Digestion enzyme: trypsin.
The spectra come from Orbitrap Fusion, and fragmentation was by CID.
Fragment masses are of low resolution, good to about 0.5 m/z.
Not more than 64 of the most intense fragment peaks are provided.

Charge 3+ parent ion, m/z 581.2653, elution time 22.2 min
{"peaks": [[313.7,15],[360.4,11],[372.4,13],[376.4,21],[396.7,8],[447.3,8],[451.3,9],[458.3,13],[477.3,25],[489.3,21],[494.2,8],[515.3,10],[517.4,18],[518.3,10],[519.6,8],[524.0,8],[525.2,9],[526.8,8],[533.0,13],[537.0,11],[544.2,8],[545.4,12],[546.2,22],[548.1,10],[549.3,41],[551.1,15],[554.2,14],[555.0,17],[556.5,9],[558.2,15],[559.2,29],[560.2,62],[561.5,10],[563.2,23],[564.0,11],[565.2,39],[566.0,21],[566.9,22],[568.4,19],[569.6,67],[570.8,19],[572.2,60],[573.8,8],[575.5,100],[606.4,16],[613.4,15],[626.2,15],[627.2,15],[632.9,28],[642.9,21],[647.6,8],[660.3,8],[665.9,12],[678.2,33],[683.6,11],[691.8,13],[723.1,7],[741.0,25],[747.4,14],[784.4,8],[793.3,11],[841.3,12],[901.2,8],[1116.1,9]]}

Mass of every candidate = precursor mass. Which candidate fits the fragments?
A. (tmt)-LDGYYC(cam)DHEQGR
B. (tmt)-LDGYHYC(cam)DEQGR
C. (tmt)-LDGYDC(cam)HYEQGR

Answer: A ((tmt)-LDGYYC(cam)DHEQGR).

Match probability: 0.99
Fragment ions: [(313.7, "y5^2"), (451.3, "y7^2"), (458.3, "b2"), (489.3, "y4"), (515.3, "b3"), (533.0, "y8^2"), (575.5, "prec-18^3"), (626.2, "y5"), (627.2, "b8^2"), (642.9, "y10^2"), (660.3, "b4-18"), (678.2, "b4"), (723.1, "y6-18"), (784.4, "b11^2"), (841.3, "b5"), (901.2, "y7")]